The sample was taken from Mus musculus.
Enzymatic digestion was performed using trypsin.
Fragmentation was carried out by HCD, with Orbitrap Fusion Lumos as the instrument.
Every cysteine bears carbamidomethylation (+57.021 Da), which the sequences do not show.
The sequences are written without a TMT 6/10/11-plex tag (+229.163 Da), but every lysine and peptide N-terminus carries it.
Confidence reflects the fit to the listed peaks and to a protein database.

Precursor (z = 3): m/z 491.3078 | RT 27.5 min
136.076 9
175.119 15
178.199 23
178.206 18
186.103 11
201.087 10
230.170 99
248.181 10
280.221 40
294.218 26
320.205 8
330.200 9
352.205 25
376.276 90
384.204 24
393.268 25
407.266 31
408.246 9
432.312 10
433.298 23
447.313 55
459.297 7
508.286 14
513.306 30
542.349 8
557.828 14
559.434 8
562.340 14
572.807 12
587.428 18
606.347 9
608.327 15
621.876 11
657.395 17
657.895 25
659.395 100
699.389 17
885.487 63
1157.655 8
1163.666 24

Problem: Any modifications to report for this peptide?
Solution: Modifications to report: none.

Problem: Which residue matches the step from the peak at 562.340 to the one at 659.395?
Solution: The spacing of 97.055 matches proline (P), whose residue mass is 97.053.

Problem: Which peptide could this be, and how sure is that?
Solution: KPEPDAK
Confidence: near certain, 99%
Other candidates: none

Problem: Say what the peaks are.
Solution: 659.395 -> y4; 230.170 -> whole tag; 376.276 -> y1; 885.487 -> y6; 447.313 -> y2; 407.266 -> b3(2+); 513.306 -> b5(2+); 294.218 -> b1(2+); 587.428 -> b1; 562.340 -> y3; 330.200 -> y4(2+); 559.434 -> a1

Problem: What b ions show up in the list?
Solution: b1, b3 and b5.

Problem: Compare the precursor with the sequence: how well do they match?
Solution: Theoretical m/z 491.3078; mass error +0.1 ppm.

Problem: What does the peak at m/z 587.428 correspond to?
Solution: Identity of m/z 587.428: b1 - the first residue (K), charge 1+.